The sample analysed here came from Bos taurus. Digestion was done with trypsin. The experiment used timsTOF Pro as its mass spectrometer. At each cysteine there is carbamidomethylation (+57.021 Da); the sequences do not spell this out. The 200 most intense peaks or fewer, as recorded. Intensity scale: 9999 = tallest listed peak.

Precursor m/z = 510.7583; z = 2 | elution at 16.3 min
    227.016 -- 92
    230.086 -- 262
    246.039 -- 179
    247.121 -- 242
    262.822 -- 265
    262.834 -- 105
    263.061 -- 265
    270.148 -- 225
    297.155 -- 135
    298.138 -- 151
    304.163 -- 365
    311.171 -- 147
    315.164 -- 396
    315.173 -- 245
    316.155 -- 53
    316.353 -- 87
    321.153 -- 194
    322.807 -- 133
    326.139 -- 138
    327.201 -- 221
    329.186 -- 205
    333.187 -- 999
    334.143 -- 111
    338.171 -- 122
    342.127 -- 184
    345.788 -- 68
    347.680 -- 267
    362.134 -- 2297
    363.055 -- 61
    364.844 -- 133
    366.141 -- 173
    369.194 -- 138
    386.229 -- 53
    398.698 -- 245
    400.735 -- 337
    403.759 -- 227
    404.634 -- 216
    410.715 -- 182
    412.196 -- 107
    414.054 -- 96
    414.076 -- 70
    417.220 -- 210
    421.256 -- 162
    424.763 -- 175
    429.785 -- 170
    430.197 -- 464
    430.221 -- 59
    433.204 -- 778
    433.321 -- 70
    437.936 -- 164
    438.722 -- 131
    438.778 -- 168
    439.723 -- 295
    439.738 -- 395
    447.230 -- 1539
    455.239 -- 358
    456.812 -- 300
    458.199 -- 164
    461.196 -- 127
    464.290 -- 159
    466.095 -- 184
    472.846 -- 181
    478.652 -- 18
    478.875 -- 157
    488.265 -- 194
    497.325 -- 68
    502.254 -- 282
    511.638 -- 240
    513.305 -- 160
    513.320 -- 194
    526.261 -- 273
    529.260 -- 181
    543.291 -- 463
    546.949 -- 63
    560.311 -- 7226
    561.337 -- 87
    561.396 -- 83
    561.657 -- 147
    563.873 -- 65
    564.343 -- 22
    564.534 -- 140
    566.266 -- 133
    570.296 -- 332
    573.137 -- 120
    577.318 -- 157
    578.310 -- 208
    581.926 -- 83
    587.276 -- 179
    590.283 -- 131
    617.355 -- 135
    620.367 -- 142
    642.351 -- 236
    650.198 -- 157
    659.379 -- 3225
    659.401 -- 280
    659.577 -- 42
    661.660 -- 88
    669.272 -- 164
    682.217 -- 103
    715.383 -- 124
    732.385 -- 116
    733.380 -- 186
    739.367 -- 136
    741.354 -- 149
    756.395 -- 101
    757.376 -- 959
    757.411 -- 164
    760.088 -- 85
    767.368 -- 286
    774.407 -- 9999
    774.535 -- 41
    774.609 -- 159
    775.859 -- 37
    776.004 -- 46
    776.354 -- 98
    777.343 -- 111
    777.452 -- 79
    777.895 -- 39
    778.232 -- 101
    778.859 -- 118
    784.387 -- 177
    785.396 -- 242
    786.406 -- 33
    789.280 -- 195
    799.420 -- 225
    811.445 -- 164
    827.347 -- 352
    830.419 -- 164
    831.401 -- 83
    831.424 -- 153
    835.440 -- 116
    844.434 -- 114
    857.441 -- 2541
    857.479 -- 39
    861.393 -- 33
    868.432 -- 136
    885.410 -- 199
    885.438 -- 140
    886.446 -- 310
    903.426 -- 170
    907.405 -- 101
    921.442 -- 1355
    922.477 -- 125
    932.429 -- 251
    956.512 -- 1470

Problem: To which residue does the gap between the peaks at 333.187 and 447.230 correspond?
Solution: Observed 114.043, residue mass 114.043, matched to asparagine (N).

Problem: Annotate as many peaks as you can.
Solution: 333.19 [y3], 447.23 [y4], 560.31 [y5], 659.38 [y6], 774.41 [y7], 921.44 [y8], 362.13 [b3], 315.17 [y3-18], 543.29 [y5-17], 642.35 [y6-17], 756.40 [y7-18], 757.38 [y7-17], 857.44 [y8-64], 903.43 [y8-18], 298.14 [b3-64], 334.14 [a3], 297.16 [int INS-18], 315.16 [int INS], 327.20 [int VIN]

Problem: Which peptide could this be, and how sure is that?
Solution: VM[+15.9949]DVINSAR (firm, 99%)

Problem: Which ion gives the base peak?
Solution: At m/z 774.407 the ion is y7, which denotes the last 7 residues (DVINSAR), charge 1+.

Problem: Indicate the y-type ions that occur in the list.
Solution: y3, y4, y5, y6, y7 and y8.